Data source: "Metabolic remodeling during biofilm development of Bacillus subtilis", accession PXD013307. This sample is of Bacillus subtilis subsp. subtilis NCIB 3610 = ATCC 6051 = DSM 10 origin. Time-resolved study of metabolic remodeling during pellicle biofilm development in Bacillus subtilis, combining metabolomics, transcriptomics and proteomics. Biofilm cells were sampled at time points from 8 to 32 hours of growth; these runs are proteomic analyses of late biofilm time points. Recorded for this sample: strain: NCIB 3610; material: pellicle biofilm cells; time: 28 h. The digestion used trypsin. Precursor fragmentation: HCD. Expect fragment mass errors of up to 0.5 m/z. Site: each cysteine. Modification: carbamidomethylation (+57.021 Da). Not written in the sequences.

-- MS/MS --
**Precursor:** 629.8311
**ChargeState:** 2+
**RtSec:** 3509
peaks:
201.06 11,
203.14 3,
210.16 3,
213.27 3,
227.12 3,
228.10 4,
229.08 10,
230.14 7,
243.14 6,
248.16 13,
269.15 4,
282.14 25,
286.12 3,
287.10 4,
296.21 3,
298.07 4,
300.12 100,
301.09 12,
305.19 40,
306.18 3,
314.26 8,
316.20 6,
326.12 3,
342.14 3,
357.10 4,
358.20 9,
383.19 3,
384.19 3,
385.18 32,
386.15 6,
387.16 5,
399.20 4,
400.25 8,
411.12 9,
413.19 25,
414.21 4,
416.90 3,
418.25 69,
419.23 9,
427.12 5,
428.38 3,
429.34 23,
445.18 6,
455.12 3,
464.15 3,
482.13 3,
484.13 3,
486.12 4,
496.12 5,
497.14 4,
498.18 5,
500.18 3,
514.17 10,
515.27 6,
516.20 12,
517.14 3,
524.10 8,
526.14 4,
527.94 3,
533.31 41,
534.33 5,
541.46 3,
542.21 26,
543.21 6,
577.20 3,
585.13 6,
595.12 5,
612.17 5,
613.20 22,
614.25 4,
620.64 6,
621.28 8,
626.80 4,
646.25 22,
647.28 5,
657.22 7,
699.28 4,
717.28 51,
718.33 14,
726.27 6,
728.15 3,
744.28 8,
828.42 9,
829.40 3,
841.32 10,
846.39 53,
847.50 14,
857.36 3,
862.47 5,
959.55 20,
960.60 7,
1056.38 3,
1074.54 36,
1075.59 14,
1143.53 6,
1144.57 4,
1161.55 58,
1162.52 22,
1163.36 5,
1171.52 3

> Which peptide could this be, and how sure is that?
PSDLEAIDIGTK 99%

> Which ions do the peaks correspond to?
248.16,y2
282.14,b3-H2O
300.12,b3
305.19,y3
385.18,a4
400.25,y4-H2O
413.19,b4
414.21,b4 isotope
418.25,y4
419.23,y4 isotope
514.17,a5
516.20,y5-NH3
517.14,y5-NH3 isotope
524.10,b5-H2O
533.31,y5
534.33,y5 isotope
542.21,b5
543.21,b5 isotope
613.20,b6
614.25,b6 isotope
646.25,y6
647.28,y6 isotope
717.28,y7
718.33,y7 isotope
726.27,b7
828.42,y8-H2O
841.32,b8
846.39,y8
847.50,y8 isotope
959.55,y9
960.60,y9 isotope
1074.54,y10
1075.59,y10 isotope
1143.53,y11-H2O
1161.55,y11
1162.52,y11 isotope